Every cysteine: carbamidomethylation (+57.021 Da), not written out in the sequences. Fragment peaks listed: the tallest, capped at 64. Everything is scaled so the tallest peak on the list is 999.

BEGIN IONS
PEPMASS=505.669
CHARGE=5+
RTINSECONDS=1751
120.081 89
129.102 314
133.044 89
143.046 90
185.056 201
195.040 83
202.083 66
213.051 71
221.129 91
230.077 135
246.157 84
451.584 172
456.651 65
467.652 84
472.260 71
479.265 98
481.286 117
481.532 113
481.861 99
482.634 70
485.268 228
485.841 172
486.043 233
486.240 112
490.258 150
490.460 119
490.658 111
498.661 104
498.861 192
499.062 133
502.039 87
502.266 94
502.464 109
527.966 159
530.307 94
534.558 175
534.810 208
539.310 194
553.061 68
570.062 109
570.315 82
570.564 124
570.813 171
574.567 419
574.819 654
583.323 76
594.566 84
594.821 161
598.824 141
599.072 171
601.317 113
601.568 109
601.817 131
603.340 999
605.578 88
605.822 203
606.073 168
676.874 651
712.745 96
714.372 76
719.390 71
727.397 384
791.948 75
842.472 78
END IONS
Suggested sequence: DNCNVRIAKTFGASKRKNTTRS
Match probability: 0.90
Mods: only the fixed ones
Elemental formula: C103H178N38O34S
Matched intensity: 36%
Bonds covered: 6 of 21
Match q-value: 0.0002
Stretches of unproven order: D1-N2, C3-A8, G12-A13, S14-S22
Explained peaks: 120.081 = immonium F, 133.044 = immonium C(cam), 202.083 = a2, 213.051 = b2-NH3, 230.077 = b2, 451.584 = y12^3+, 485.268 = y13^3+, 502.266 = parent-NH3^5+, 502.464 = parent-NH3^5+ isotope, 527.966 = y14^3+, 530.307 = y9-H2O^2+, 539.310 = y9^2+, 594.821 = y11-NH3^2+, 603.340 = y11^2+, 676.874 = y12^2+, 727.397 = y13^2+

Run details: Proteins were subjected to digestion with Asp-N. Instrument used: Orbitrap Exploris 480. Fragmentation used: HCD.